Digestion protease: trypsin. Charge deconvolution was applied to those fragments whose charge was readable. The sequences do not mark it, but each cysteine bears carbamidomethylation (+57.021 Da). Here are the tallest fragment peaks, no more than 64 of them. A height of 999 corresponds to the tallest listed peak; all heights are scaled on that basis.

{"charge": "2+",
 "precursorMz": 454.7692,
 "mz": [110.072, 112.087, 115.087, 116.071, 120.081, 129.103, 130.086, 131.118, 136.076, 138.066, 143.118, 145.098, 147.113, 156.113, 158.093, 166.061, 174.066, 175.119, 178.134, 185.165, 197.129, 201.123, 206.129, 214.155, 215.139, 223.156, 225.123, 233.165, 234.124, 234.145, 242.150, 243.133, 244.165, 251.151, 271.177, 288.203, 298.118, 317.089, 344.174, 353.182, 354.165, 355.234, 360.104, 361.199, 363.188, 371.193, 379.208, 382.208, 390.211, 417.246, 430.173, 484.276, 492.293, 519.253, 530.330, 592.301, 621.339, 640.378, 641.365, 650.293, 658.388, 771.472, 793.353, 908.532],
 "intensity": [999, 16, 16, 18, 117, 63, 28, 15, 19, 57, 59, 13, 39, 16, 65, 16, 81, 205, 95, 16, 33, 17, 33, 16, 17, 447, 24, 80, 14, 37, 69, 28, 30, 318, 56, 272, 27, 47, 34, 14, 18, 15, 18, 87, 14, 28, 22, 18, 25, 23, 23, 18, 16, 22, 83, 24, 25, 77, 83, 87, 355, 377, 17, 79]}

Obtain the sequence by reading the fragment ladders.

At charge 2+, a precursor m/z of 454.7692 gives a neutral mass of 907.524 Da.

With water plus a proton (19.018) as the starting point, the y ladder from the C-terminus reads:
y1 175.119: +156.101 = R
y2 288.203: +113.084 = L/I
y3 417.246: +129.043 = E
y4 530.330: +113.084 = L/I
y5 658.388: +128.058 = Q
y6 771.472: +113.084 = L/I
From the end of the y ladder to the whole peptide (MH+): 137.06 = H

Reading from the N-terminal end, the b series starts at a proton (1.007):
b2 251.151: +250.144 = perhaps H + L/I (order unknown)
b3 379.208: +128.057 = Q
b4 492.293: +113.085 = L/I
b5 621.339: +129.046 = E
Subtracting water and the last b ion from MH+: 269.18 = perhaps L/I + R (order unknown)

The peptide in the match is HLQLELR, at 907.524 Da by calculation. The masses do not tell L from I, so that choice is not read from the ladders.

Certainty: confident, 99%
Matched peaks: 110.072 is Imm-H; 112.087 is Imm-R-NH3; 158.093 is y(1)-NH3; 175.119 is y(1); 214.155 is int(LQ-CO); 215.139 is int(LE-CO); 223.156 is a(2); 225.123 is int(LE-H2O); 242.150 is int(LQ); 243.133 is int(LE); 251.151 is b(2); 271.177 is y(2)-NH3; 288.203 is y(2); 353.182 is int(QLE-H2O); 355.234 is int(LQL); 361.199 is b(3)-H2O; 371.193 is int(QLE); 379.208 is b(3); 417.246 is y(3); 484.276 is int(LQLE); 492.293 is b(4); 530.330 is y(4); 621.339 is b(5); 640.378 is y(5)-H2O; 641.365 is y(5)-NH3; 658.388 is y(5); 771.472 is y(6); 908.532 is precursor